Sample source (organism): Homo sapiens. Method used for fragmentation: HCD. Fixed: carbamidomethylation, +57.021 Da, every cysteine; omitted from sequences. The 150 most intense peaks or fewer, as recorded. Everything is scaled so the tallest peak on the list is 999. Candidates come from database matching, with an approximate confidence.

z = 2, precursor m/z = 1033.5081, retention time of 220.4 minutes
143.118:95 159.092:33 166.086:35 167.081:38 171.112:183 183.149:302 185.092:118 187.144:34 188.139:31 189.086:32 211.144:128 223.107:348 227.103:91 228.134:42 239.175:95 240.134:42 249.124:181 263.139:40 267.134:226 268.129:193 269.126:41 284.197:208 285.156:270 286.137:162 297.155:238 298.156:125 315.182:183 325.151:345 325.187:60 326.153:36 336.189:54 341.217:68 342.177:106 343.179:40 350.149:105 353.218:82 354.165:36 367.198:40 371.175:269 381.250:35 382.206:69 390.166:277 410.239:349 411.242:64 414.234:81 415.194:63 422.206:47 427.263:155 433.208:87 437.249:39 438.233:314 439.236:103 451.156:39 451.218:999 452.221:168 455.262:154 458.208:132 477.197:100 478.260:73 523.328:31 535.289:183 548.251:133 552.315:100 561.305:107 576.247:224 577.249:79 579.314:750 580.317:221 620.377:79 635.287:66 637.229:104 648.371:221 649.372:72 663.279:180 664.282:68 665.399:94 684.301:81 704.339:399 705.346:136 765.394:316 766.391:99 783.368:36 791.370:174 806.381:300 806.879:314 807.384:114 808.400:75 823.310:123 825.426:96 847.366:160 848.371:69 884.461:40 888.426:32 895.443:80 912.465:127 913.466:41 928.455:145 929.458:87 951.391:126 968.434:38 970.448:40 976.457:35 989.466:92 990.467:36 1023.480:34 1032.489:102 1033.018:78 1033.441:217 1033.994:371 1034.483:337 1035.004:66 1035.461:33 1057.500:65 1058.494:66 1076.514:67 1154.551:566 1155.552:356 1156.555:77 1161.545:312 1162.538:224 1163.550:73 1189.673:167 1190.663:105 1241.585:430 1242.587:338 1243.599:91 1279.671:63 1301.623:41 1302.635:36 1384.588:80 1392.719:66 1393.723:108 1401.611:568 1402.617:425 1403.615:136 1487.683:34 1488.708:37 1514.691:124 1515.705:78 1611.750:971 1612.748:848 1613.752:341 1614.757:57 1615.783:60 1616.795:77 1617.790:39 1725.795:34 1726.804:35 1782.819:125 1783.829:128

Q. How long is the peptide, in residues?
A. Its length is 18 residues.

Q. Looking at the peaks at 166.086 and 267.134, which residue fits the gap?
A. The spacing comes out at 101.048. That corresponds to threonine (T), residue mass 101.048.

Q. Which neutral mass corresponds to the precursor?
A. Applying (m/z − 1.00728) × 2 yields 2065.002 Da.

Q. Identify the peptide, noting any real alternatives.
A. GLLGNPICSPEYWKPSTF - 0.99

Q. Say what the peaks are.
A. 166.086 = y1; 267.134 = y2; 354.165 = y3; 451.218 = y4; 579.314 = y5; 765.394 = y6; 928.455 = y7; 1057.500 = y8; 1154.551 = y9; 1241.585 = y10; 1401.611 = y11; 1514.691 = y12; 1611.750 = y13; 806.381 = y13(2+); 1725.795 = y14; 1782.819 = y15; 171.112 = b2; 284.197 = b3; 341.217 = b4; 455.262 = b5; 552.315 = b6; 665.399 = b7; 825.426 = b8; 912.465 = b9; 1301.623 = b12; 1615.783 = b14; 808.400 = b14(2+); 249.124 = y2-H2O; 433.208 = y4-H2O; 561.305 = y5-H2O; 1384.588 = y11-NH3; 437.249 = b5-H2O; 438.233 = b5-NH3; 535.289 = b6-NH3; 648.371 = b7-NH3; 895.443 = b9-NH3; 143.118 = a2; 427.263 = a5; 884.461 = a9; 167.081 = int SP-H2O; 183.149 = int PI-CO; 185.092 = int SP; 189.086 = int ST; 211.144 = int PI; 227.103 = int PE; 268.129 = int PST-H2O; 269.126 = int GNP; 285.156 = int LGN; 286.137 = int PST; 315.182 = int WK; 325.187 = int NPI; 350.149 = int YW; 371.175 = int PIC; 382.206 = int LGNP; 390.166 = int PEY; 414.234 = int KPST; 458.208 = int PICS; 477.197 = int SPEY; 576.247 = int PEYW; 684.301 = int PICSPE; 704.339 = int PEYWK; 159.092 = W immonium; 439.236 = b5-NH3 iso1; 452.221 = y4 iso1; 577.249 = int PEYW iso1; 580.317 = y5 iso1; 649.372 = b7-NH3 iso1; 705.346 = int PEYWK iso1; 766.391 = y6 iso1; 806.879 = y13(2+) iso1; 807.384 = y13(2+) iso2; 913.466 = b9 iso1; 929.458 = y7 iso1; 1058.494 = y8 iso1; 1155.552 = y9 iso1; 1156.555 = y9 iso2; 1242.587 = y10 iso1; 1243.599 = y10 iso2; 1302.635 = b12 iso1; 1402.617 = y11 iso1; 1403.615 = y11 iso2; 1515.705 = y12 iso1; 1612.748 = y13 iso1; 1613.752 = y13 iso2; 1614.757 = y13 iso3; 1616.795 = b14 iso1; 1617.790 = b14 iso2; 1726.804 = y14 iso1; 1783.829 = y15 iso1